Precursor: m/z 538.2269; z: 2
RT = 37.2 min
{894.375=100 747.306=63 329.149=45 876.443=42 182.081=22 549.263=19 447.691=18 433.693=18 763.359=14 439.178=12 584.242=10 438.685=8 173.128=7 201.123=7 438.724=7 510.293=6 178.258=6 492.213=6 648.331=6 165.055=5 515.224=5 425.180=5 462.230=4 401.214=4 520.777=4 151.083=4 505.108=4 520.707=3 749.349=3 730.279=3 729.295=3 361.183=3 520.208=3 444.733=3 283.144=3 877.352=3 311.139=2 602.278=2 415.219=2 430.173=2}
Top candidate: SSHSNAYFY
Probability: 90%
Lower-ranked matches: none found
Modified residues: none
Monoisotopic mass: 1074.4407 Da
Error: -1.3 ppm
Matched intensity: 61%
Cleavages seen: 3 of 8
From protein: CAAX prenyl protease 1 homolog (ZMPSTE24, O75844)
Protein's organism: Homo sapiens
Measured neutral mass: 1074.439 Da
Ion assignments:
182.081  y1
311.139  y2-H2O
329.149  y2
438.685  b8-H2O^2
439.178  b8-NH3^2
447.691  b8^2
492.213  y3
584.242  b6
729.295  b7-H2O
730.279  b7-NH3
747.306  b7
877.352  b8-NH3
894.375  b8
Probable second peptide in the scan: TVIDVSTADR/2 at m/z 538.78, with b2 201.123, y3 361.183, y4 462.230, y5 549.263, y6 648.331, y7 763.359, y8 876.443

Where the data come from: The sample was obtained from Homo sapiens. Sample conditions: material: brain tumor tissue; clinical group: medulloblastoma; extract: HLA class I immunoprecipitation (W6/32). Protease treatment was omitted before the peptides were measured. The fragmentation method was CID, and the measurements were made on Orbitrap Fusion Lumos.